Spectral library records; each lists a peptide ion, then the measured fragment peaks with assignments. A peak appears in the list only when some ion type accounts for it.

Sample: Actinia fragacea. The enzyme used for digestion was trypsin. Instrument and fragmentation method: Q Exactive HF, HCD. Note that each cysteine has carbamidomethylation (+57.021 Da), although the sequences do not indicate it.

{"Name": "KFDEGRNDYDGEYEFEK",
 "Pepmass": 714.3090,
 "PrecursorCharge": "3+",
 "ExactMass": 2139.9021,
 "mzs": [101.108,102.056,120.081,129.103,130.087,136.076,147.113,258.145,276.156,276.171,293.114,422.157,423.224,481.720,552.267,620.765,708.632,708.967,795.330,851.333,859.850,875.863,901.394,933.378,1006.910],
 "intensities": [6,19,34,100,19,39,35,19,16,6,12,6,25,9,7,11,12,18,10,6,14,16,15,27,41],
 "annotation": ["a1","imm E","imm F","y1-H2O","y1-NH3","imm Y","y1","y2-H2O","y2","b2","internal-EY","internal-EYE","y3","b8^2","y4","b10^2","parent-NH3^3","parent-NH3^3 iso1","b13^2","b14-NH3^2","b14^2","y14^2","y7","b15^2","y16^2"]}
Confidence: 99%